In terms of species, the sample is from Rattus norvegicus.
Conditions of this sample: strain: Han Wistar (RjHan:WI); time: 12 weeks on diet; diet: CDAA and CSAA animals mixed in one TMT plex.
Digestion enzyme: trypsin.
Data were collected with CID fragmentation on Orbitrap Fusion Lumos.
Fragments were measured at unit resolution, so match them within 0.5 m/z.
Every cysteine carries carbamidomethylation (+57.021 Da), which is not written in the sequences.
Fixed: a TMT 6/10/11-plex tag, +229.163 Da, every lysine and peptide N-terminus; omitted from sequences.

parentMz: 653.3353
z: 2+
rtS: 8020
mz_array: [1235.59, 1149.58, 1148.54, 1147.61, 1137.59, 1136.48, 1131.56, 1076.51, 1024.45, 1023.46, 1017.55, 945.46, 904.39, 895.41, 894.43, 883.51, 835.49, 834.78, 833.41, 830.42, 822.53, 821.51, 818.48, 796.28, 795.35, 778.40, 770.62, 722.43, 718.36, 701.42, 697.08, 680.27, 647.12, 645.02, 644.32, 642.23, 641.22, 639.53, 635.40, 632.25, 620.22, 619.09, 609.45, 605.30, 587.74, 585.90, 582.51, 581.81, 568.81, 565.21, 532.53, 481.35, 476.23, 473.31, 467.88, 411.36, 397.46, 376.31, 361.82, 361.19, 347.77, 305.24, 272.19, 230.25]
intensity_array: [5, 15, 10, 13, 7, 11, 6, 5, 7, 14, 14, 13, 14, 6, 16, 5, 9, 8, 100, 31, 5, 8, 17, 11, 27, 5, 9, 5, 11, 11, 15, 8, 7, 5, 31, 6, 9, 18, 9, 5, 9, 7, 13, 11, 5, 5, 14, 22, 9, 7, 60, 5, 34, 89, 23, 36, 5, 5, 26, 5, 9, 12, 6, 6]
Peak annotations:
mz,ion
473.31,y5+
701.42,y7+
830.42,y8+
945.46,y9+
361.19,b1+
476.23,b2+
605.30,b3+
718.36,b4+
833.41,b5+
904.39,b6+
1017.55,b7+
1131.56,b9+
272.19,y3-NH3+
644.32,p-H2O++
Likeliest peptide: MDEIDAIGGR (0.99)
PTMs: only the fixed ones; Chemical formula: C51[13C]4H93N14[15N]O19S; Monoisotopic mass: 1304.6597 Da; Mass error: -2.8 ppm; Matched intensity: 40%; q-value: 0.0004; Observed mass: 1304.656 Da; Termini: one end was not made by the enzyme